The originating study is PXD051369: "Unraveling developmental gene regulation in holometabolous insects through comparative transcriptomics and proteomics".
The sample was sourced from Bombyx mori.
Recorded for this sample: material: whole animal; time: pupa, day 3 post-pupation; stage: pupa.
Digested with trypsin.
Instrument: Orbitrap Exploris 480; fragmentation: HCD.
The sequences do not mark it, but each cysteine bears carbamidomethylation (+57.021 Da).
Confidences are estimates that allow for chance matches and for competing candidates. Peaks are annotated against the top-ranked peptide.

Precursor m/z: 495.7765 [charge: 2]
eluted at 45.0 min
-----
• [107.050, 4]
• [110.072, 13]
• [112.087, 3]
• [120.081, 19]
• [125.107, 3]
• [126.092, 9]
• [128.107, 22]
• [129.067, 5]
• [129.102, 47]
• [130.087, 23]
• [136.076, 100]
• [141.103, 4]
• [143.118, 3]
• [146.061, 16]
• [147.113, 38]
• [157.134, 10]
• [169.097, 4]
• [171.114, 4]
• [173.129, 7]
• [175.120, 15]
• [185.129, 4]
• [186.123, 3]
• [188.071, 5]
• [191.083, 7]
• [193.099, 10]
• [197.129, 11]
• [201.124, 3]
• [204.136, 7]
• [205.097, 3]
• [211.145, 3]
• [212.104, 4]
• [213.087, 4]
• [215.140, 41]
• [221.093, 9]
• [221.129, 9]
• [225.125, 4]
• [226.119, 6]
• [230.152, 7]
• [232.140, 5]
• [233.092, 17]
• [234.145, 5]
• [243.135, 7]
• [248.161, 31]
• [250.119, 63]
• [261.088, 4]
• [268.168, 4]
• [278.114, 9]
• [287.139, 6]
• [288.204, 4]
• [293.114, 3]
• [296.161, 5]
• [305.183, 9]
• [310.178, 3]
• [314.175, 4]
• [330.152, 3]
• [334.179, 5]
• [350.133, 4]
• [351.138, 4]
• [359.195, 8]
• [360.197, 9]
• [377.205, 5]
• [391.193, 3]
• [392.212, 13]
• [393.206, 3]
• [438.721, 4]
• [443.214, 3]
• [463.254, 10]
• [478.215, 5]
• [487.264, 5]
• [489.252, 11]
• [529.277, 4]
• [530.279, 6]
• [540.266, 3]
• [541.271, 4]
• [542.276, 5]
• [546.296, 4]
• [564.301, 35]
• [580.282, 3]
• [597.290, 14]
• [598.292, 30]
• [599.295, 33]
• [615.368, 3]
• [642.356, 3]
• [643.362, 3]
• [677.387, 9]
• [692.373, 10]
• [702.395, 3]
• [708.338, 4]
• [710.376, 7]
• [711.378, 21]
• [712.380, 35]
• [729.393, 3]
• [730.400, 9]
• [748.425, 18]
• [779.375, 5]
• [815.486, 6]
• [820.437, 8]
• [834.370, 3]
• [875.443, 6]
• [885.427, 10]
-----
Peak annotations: 147.113 [y1] | 204.136 [y2] | 305.183 [y3] | 392.212 [y4] | 463.254 [y5] | 564.301 [y6] | 677.387 [y7] | 748.425 [y8] | 243.135 [b2] | 314.175 [b3] | 129.102 [y1-H2O] | 130.087 [y1-NH3] | 186.123 [y2-H2O] | 546.296 [y6-H2O] | 225.125 [b2-H2O] | 296.161 [b3-H2O] | 215.140 [a2] | 487.264 [precursor-NH3++]
Possible peptides:
  EIAITASTGK, 99%
PTMs: none | Chemical formula: C42H75N11O16 | Mass error: -0.9 ppm | Intensity explained: 26% | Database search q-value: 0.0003
Probable second peptide in the scan: NYLGYETK (2+), giving 248.161 [y2] | 278.114 [b2] | 377.205 [y3] | 540.266 [y4] | 597.290 [y5] | 710.376 [y6]